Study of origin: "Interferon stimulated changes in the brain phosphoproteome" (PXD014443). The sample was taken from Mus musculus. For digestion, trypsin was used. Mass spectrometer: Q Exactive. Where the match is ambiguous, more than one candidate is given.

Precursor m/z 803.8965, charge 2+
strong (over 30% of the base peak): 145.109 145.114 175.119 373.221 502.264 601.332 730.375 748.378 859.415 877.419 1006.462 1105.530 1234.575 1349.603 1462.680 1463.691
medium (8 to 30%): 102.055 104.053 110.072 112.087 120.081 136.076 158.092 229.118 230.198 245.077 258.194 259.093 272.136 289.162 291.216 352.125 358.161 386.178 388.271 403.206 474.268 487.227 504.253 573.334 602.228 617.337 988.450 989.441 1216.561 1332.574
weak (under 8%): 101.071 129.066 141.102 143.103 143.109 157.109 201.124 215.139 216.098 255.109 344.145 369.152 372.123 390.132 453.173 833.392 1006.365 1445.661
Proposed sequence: [iTRAQ4plex]-IDEVEEMLTNNR [99%]
Calculated monoisotopic mass: 1605.7790 Da; Error: -0.4 ppm; Order taken from the database: none
Labelled peaks: b3 = 502.264; tag ion = 145.109; b2 = 373.221; y1 = 175.119; y8 = 1006.462; y6 = 748.378; y11 = 1349.603; b6 = 859.415; y7 = 877.419; y9 = 1105.530; b4 = 601.332; b5 = 730.375; y10 = 1234.575; a3 = 474.268; b1 = 258.194; y2-NH3 = 272.136; a1 = 230.198; y5 = 617.337; y4 = 504.253; imm. R-NH3 = 112.087; a4 = 573.334; internal EE = 259.093; y10-H2O = 1216.561; y1-NH3 = 158.092; internal EVE = 358.161; y2 = 289.162; y8-H2O = 988.450; y3-NH3 = 386.178; imm. E = 102.055; y3 = 403.206; internal EV = 229.118; imm. M = 104.053; y8-NH3 = 989.441; y4-NH3 = 487.227; internal DE = 245.077; y11-NH3 = 1332.574; internal TN = 216.098; internal DEV = 344.145; internal LT = 215.139; internal EV-CO = 201.124; y1-H2O = 157.109; internal EEM-H2O = 372.123; internal EEM = 390.132